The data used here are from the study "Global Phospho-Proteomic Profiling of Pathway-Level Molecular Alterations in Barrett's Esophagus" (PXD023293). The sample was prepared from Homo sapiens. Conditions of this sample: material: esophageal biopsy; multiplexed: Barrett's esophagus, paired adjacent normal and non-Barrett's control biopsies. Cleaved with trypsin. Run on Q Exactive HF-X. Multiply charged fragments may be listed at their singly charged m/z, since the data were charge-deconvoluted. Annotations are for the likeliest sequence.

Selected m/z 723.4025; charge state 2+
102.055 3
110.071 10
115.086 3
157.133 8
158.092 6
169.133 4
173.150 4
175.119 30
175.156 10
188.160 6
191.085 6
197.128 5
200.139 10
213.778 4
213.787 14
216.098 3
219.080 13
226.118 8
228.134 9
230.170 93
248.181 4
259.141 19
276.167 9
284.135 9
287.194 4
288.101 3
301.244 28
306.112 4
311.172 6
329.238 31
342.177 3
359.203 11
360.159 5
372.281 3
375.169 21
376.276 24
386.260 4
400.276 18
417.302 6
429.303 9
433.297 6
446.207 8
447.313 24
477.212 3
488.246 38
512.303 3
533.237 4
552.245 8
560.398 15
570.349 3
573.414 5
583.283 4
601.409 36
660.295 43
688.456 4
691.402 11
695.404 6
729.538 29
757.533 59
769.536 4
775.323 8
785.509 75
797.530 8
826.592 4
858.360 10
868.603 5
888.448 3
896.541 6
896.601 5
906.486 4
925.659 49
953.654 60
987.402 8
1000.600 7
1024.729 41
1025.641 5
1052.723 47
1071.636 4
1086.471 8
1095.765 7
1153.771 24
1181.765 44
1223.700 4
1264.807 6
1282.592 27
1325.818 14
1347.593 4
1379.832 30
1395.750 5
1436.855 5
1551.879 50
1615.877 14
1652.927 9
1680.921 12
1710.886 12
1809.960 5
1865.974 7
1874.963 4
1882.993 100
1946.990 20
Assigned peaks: 200.139 a2+, 228.134 b2+, 230.170 cleaved tag, 311.172 b3-CH4SO+, 375.169 b3+, 376.276 y1+, 429.303 y2-H2O+, 446.207 b4+, 447.313 y2+, 533.237 b5+, 560.398 y3+, 688.456 y4+, 691.402 p-CH4SO++, 785.509 y5+, 896.541 y6-NH3+, 1000.600 y7+, 1071.636 y8+
Leading candidate: NLM[+15.9949]ASQPQLAK[+229.1629] - 90%
Modifications: oxidation on M3 and a TMT 6/10/11-plex tag on K11 | Chemical formula: C59[13C]4H109N16[15N]O19S | Precursor error: -0.4 ppm | Species: Homo sapiens